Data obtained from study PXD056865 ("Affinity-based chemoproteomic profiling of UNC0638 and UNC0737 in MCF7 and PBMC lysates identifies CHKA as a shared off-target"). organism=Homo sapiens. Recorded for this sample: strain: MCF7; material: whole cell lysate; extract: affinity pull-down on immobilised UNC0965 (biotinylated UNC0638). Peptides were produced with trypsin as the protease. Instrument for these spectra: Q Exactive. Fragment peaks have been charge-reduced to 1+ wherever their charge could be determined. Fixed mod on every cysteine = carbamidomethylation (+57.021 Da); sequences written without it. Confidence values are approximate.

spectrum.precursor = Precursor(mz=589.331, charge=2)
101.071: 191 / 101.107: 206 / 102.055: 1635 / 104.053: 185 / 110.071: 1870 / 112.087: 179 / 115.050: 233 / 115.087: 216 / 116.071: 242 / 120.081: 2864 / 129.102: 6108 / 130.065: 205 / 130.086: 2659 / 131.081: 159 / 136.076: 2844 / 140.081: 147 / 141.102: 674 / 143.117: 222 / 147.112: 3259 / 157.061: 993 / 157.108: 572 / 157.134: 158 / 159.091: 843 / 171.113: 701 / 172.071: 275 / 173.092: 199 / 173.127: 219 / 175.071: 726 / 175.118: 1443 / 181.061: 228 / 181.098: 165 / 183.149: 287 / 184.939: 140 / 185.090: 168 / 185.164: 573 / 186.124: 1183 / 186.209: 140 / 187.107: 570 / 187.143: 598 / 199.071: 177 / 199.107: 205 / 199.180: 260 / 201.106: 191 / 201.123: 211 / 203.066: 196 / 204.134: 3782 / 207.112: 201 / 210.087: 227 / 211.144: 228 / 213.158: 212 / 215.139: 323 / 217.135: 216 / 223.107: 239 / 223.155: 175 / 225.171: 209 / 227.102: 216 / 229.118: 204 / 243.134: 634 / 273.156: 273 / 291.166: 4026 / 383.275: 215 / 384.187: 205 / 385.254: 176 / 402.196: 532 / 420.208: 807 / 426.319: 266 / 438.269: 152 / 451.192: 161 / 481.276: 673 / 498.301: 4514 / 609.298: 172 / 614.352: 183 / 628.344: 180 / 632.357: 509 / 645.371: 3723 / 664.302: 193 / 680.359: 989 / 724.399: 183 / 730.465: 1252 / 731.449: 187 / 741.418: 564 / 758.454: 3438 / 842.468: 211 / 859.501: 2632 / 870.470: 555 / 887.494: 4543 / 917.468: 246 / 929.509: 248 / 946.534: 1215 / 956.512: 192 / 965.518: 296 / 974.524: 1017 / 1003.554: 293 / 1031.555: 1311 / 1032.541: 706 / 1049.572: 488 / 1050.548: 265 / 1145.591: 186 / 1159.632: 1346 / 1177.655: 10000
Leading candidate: RLIDFLESGK
Confidence: very strong
Chemical formula: C53H88N14O16; Matched intensity: 71%; Bond coverage: 7 of 9; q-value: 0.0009; Organism: Homo sapiens; Peptide ends: one end was not made by the enzyme; Residues whose order the peaks leave open: R1-I3
Fragment assignments:
ion	m/z
y1	147.112
y2	204.134
y3	291.166
y4	420.208
y6	680.359
b3	383.275
b4	498.301
b5	645.371
b6	758.454
b7	887.494
b8	974.524
b9	1031.555
y1-H2O	129.102
y1-NH3	130.086
y2-H2O	186.124
y2-NH3	187.107
y3-H2O	273.156
y4-H2O	402.196
b4-NH3	481.276
b5-NH3	628.344
b7-NH3	870.470
b8-H2O	956.512
a7	859.501
a8	946.534
a9	1003.554
p	1177.655
int ID-CO	201.123
int LE-CO	215.139
int ID	229.118
int LE	243.134
imm K	101.107
imm E	102.055
imm R-NH3	112.087
imm F	120.081